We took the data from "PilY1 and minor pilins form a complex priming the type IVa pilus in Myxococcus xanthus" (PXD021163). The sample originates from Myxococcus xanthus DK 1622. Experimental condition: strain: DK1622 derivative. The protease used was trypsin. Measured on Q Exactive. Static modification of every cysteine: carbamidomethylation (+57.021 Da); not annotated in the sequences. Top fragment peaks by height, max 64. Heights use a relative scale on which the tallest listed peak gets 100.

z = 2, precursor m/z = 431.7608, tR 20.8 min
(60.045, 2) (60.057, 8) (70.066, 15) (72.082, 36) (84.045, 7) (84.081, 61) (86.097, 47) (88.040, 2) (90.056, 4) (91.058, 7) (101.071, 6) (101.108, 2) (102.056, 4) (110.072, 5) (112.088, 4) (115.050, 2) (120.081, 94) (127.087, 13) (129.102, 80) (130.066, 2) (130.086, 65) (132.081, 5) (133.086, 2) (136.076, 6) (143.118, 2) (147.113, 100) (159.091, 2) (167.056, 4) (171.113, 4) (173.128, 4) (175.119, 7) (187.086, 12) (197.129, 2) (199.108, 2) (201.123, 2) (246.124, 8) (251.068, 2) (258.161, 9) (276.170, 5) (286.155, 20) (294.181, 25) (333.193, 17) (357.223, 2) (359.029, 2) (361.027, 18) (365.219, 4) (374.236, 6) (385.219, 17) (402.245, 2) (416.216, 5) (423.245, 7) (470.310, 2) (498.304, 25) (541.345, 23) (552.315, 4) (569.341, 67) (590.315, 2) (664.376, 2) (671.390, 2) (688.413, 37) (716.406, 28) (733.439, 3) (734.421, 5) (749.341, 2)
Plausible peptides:
- RVEIAFK (confidence 0.95)
PTMs: none; Molecular formula: C40H67N11O10; Calculated mass: 861.5072 Da; Mass error: -0.2 ppm; Intensity explained: 77%; Backbone bonds with an ion: 4 of 6; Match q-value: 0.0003; Protein match: Tetratricopeptide repeat protein (MXAN_4870, Q1D2U5); Protein's organism: Myxococcus xanthus; Neutral mass: 861.507 Da
Interpreted peaks:
| m/z | ion |
|---|---|
| 72.082 | V immonium |
| 84.045 | E-H2O immonium |
| 84.081 | K-NH3 immonium |
| 86.097 | L/I immonium |
| 101.108 | K immonium |
| 102.056 | E immonium |
| 112.088 | R-NH3 immonium |
| 120.081 | F immonium |
| 129.102 | y(1)-H2O+ |
| 130.086 | y(1)-NH3+ |
| 147.113 | y(1)+ |
| 276.170 | b(5)-H2O++ |
| 294.181 | y(2)+ |
| 357.223 | a(3)+ |
| 365.219 | y(3)+ |
| 385.219 | b(3)+ |
| 423.245 | parent-NH3++ |
| 470.310 | a(4)+ |
| 498.304 | b(4)+ |
| 541.345 | a(5)+ |
| 552.315 | b(5)-NH3+ |
| 569.341 | b(5)+ |
| 590.315 | y(5)-NH3+ |
| 688.413 | a(6)+ |
| 716.406 | b(6)+ |